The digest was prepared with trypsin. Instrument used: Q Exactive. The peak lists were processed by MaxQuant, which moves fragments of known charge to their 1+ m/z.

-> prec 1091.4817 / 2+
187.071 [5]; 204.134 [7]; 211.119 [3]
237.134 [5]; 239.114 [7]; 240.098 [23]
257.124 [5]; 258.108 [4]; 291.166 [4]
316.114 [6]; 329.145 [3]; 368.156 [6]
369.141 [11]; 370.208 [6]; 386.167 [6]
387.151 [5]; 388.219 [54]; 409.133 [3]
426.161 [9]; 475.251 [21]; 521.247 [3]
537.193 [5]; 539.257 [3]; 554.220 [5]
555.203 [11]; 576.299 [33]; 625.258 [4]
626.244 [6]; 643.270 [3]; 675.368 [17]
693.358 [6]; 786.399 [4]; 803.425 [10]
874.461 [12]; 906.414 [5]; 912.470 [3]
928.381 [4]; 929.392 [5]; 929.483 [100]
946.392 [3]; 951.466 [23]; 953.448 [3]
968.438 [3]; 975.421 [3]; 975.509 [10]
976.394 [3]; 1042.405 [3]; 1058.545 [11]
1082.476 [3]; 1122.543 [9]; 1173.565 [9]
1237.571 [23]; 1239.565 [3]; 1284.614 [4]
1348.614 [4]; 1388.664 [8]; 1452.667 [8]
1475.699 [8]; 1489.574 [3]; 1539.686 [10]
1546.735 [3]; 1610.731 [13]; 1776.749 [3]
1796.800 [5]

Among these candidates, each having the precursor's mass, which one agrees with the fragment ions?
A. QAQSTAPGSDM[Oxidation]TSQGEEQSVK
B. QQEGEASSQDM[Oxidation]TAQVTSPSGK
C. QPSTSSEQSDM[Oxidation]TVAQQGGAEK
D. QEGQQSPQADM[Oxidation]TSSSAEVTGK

Selected: B, QQEGEASSQDM[Oxidation]TAQVTSPSGK. Tally of matched b and y ions: 1 for A, 18 for B, 0 for C and 2 for D.

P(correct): 0.99
Fragment matches:
| m/z | ion |
|---|---|
| 204.13 | y2+ |
| 291.17 | y3+ |
| 388.22 | y4+ |
| 475.25 | y5+ |
| 576.30 | y6+ |
| 675.37 | y7+ |
| 803.43 | y8+ |
| 874.46 | y9+ |
| 975.51 | y10+ |
| 1122.54 | y11+ |
| 1237.57 | y12+ |
| 1452.67 | y14+ |
| 1539.69 | y15+ |
| 1610.73 | y16+ |
| 1796.80 | y18+ |
| 257.12 | b2+ |
| 386.17 | b3+ |
| 643.27 | b6+ |
| 370.21 | y4-H2O+ |
| 786.40 | y8-NH3+ |
| 1058.55 | y11-CH4SO+ |
| 1348.61 | y13-NH3+ |
| 1388.66 | y14-CH4SO+ |
| 1475.70 | y15-CH4SO+ |
| 1546.74 | y16-CH4SO+ |
| 239.11 | b2-H2O+ |
| 240.10 | b2-NH3+ |
| 368.16 | b3-H2O+ |
| 369.14 | b3-NH3+ |
| 426.16 | b4-NH3+ |
| 554.22 | b5-H2O+ |
| 555.20 | b5-NH3+ |
| 625.26 | b6-H2O+ |
| 626.24 | b6-NH3+ |
| 1042.41 | b10-H2O+ |
| 1489.57 | b14-H2O+ |
| 1082.48 | precursor-H2O++ |
| 187.07 | internal EG |
| 258.11 | internal QE |
| 316.11 | internal EGE |
| 329.15 | internal SPSG |
| 387.15 | internal EGEA |